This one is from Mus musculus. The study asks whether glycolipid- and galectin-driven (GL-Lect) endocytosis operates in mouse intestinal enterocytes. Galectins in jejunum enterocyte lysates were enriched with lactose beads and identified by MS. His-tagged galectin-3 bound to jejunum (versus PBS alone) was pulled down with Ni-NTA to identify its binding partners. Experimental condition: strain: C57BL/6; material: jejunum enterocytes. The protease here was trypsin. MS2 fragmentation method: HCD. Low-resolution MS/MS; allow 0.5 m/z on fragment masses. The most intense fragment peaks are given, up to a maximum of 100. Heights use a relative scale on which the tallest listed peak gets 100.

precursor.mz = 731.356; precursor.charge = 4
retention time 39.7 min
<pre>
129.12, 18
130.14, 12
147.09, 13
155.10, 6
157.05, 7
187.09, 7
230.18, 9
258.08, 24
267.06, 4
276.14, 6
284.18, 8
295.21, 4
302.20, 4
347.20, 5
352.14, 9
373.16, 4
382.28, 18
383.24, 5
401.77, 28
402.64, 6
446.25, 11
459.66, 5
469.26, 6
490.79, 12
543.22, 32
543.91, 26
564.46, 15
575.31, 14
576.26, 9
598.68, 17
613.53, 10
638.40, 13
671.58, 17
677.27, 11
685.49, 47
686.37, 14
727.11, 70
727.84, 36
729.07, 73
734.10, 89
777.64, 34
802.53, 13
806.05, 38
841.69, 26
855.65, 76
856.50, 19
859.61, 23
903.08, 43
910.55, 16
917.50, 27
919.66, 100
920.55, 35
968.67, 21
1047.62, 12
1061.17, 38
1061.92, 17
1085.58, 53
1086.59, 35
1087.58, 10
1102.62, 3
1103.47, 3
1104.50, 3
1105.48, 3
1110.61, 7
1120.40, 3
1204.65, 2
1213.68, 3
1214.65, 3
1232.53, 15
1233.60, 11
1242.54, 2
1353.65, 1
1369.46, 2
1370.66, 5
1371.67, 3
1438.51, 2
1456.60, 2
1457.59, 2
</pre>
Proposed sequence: AWDWRETGTEHSPGVQPADVKEVAEK - confident
PTMs: none
Elemental formula: C128H192N36O43
Theoretical neutral mass: 2921.3944 Da
Intensity explained: 68%
From protein: Mth938 domain-containing protein (Aamdc, Q8R0P4)
Protein positions: 35-60
Taxon: Mus musculus
Order not fixed by the main ion series: A1-W2, W4-R5, E6-T9, H11-S12, P13-G14, P17-A18
Fragment ions: 129.12 = y1-H2O, 147.09 = y1, 230.18 = a2, 258.08 = b2, 276.14 = y2, 347.20 = y3, 352.14 = y6(2+), 373.16 = b3, 401.77 = y7(2+), 446.25 = y4, 543.22 = y10(2+) or b9-H2O(2+), 564.46 = y16(3+), 575.31 = y5, 613.53 = b16(3+), 685.49 = y13(2+) or b11(2+), 727.11 = precursor-H2O(4+), 729.07 = b12(2+), 734.10 = y14(2+), 777.64 = y15(2+) or b13(2+), 802.53 = y7, 806.05 = b14(2+), 855.65 = b15(2+), 859.61 = b23(3+), 910.55 = y17(2+) or b16-H2O(2+), 917.50 = y8, 919.66 = b16(2+), 1061.17 = b19(2+), 1085.58 = y10, 1086.59 = y10 M+1, 1103.47 = b9, 1104.50 = y21(2+), 1110.61 = b20(2+), 1213.68 = y11, 1214.65 = y11 M+1, 1232.53 = b10, 1233.60 = b10 M+1, 1456.60 = b12, 1457.59 = b12 M+1